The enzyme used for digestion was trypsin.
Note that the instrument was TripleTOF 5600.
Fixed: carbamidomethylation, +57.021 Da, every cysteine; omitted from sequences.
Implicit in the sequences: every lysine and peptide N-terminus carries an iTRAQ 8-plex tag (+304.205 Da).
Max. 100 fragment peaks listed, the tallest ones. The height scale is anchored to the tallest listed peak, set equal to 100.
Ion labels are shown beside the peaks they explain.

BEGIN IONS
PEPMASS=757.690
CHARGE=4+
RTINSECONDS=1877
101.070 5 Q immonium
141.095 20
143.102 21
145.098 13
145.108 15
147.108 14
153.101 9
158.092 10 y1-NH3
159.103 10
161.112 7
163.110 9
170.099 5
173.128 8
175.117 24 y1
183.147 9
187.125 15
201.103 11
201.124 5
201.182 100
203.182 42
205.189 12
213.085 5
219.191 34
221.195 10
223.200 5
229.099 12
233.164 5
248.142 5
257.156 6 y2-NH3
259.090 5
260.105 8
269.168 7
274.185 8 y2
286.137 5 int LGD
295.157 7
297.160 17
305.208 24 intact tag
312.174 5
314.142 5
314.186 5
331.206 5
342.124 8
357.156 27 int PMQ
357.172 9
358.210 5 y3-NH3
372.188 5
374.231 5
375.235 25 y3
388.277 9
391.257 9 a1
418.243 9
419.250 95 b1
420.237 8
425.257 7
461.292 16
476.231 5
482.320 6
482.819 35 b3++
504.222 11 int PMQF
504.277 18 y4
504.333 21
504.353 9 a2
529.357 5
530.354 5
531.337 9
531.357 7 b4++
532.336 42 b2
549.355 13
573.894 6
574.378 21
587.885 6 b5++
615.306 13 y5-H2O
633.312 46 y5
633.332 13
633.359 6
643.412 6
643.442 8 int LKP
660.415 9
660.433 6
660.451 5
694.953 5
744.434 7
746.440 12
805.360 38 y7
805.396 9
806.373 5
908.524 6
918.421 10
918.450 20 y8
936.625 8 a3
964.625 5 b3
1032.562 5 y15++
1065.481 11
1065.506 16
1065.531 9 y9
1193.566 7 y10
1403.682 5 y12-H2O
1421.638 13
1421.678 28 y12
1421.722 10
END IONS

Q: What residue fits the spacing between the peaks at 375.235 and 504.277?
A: The interval measures 129.042 and matches glutamate (E), residue mass 129.043.

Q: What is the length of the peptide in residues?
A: It has 18 residues.

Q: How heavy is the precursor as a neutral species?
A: The neutral mass is 3026.731 Da, from (m/z − 1.00728) × 4.

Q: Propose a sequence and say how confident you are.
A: NLKPIKPMQFLGDEETVR, probability 0.99

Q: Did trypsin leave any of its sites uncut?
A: No missed cleavages.